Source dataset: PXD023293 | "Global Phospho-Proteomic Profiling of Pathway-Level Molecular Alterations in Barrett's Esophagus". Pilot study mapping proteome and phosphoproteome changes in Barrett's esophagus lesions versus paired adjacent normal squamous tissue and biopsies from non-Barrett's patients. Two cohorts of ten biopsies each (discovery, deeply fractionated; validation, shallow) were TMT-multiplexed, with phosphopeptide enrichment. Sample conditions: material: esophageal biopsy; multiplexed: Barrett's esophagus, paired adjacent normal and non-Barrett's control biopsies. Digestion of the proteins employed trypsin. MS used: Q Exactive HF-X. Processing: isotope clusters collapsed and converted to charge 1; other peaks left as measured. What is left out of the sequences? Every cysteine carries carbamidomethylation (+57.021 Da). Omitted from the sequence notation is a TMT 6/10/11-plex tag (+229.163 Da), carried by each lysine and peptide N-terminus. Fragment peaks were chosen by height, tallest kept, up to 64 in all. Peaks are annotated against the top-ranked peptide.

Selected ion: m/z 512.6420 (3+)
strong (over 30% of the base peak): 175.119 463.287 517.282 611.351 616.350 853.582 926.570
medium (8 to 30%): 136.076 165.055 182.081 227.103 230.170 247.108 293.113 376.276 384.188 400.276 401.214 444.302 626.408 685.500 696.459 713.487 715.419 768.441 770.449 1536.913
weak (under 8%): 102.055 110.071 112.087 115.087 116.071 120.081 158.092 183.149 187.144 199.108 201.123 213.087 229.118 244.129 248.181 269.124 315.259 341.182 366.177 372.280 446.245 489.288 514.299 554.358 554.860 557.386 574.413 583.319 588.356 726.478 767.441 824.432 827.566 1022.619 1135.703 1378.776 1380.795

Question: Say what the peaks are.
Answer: imm(E) = 102.055, imm(R-NH3) = 112.087, y1-NH3 = 158.092, y1 = 175.119, cleaved tag = 230.170, a1 = 315.259, y3-NH3 = 384.188, y3 = 401.214, b2 = 444.302, b6^2 = 463.287, y4 = 514.299, b3 = 557.386, y5 = 611.351, b4-NH3 = 696.459, b4 = 713.487, b7 = 1022.619, b8 = 1135.703

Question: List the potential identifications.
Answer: ITLRPDPLPER
Confidence: very high, 99%

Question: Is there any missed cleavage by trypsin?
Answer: No missed sites.

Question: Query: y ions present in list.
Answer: y1, y3, y4 and y5.

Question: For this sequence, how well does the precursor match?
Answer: The calculated m/z is 512.6417, so the error is +0.5 ppm.